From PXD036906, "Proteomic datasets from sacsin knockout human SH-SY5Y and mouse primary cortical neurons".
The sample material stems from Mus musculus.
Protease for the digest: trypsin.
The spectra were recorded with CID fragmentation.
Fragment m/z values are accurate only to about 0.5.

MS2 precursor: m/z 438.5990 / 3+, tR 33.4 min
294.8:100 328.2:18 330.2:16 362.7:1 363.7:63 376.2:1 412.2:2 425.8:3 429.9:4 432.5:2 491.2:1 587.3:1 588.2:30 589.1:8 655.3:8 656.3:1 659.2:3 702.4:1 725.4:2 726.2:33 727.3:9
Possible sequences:
  (+229.16)-TVPQAPDK(+229.16) - 99%
PTMs: a TMT 6/10/11-plex tag on the N-terminus and a TMT 6/10/11-plex tag on K8 | Formula: C53[13C]8H102N12[15N]2O17 | Theoretical neutral mass: 1312.7756 Da | Precursor error: -0.4 ppm | Intensity explained: 95% | Bond coverage: 3 of 7 | Protein match: G protein-regulated inducer of neurite outgrowth 1 (Gprin1, Q3UNH4) | Position in protein: 634-641 | Organism: Mus musculus | Order not fixed by the main ion series: T1-Q4, D7-K8
Ions assigned: 294.8 [y3++]; 328.2 [b4++]; 330.2 [y4++]; 363.7 [b5++]; 432.5 [p-H2O+++]; 491.2 [y2]; 588.2 [y3]; 589.1 [y3 M+1]; 655.3 [b4]; 656.3 [b4 M+1]; 659.2 [y4]; 726.2 [b5]; 727.3 [b5 M+1]